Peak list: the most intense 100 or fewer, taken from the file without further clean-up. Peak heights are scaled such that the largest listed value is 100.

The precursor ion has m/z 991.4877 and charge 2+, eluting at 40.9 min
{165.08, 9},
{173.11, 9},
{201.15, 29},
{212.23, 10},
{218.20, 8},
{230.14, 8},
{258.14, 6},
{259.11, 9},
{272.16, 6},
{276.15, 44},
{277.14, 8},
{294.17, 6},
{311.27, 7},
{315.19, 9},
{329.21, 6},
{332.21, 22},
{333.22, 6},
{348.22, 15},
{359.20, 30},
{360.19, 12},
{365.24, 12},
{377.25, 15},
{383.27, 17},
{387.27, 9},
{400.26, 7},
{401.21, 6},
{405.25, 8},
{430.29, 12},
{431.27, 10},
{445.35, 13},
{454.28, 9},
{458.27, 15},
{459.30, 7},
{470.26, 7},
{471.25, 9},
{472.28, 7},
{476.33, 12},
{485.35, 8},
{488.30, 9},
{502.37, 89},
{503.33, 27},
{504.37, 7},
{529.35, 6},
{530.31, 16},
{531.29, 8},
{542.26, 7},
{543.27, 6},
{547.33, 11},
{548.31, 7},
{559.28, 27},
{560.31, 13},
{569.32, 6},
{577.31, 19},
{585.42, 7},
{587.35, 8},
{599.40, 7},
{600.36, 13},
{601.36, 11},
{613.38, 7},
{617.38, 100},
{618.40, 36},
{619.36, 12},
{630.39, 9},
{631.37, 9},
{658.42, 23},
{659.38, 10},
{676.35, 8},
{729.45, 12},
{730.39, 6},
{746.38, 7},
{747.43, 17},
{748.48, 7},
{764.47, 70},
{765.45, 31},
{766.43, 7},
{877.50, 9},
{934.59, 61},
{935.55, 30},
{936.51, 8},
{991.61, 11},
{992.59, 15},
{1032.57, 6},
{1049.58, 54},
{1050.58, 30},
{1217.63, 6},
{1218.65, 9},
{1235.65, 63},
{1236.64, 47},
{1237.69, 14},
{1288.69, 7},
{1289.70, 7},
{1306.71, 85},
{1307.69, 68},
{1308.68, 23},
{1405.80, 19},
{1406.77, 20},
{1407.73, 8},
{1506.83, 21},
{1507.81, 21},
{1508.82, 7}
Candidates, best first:
1. AEFQTVAWDGIFN[Deamidated]GLNAK - 98%
Modifications: deamidation on N13
Mass error: +1.4 ppm
Bond coverage: 15 of 17
Observed mass: 1980.961 Da
Residues the ladder does not order: A1-E2, A17-K18
Ions assigned: a2 = 173.11, b2 = 201.15, y2 = 218.20, y3-NH3 = 315.19, y3 = 332.21, b3 = 348.22, y4 = 445.35, b4-H2O = 458.27, b4 = 476.33, y5-NH3 = 485.35, y5 = 502.37, y5 iso1 = 503.33, b5-H2O = 559.28, b5 = 577.31, y6-H2O = 599.40, y6-NH3 = 600.36, y6 = 617.38, y6 iso1 = 618.40, b6-H2O = 658.42, b6 = 676.35, b7-H2O = 729.45, y7-H2O = 746.38, b7 = 747.43, b7 iso1 = 748.48, y7 = 764.47, y7 iso1 = 765.45, y8 = 877.50, y9 = 934.59, y9 iso1 = 935.55, y10-NH3 = 1032.57, y10 = 1049.58, y10 iso1 = 1050.58, y11-H2O = 1217.63, b11 = 1218.65, y11 = 1235.65, y11 iso1 = 1236.64, y12-H2O = 1288.69, y12 = 1306.71, y12 iso1 = 1307.69, y13 = 1405.80, y13 iso1 = 1406.77, y14 = 1506.83, y14 iso1 = 1507.81

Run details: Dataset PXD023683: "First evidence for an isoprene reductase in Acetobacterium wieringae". An anaerobic enrichment culture dominated by Acetobacterium wieringae (with a minor Comamonas sp.) was grown on H2/bicarbonate with or without isoprene to find proteins involved in isoprene reduction to methylbutene. Label-free comparative metaproteomics of replicate cultures from both conditions was combined with metagenome-assembled genomes. Recorded for this sample: organism: enrichment culture (Acetobacterium wieringae and Comamonas sp.); material: cells; medium: H2/bicarbonate minimal medium; treatment: isoprene; time: 10 days. Peptides were generated by digestion with trypsin. Mass spectrometer Orbitrap Fusion Lumos, fragmentation HCD. Fragment m/z values are accurate only to about 0.5.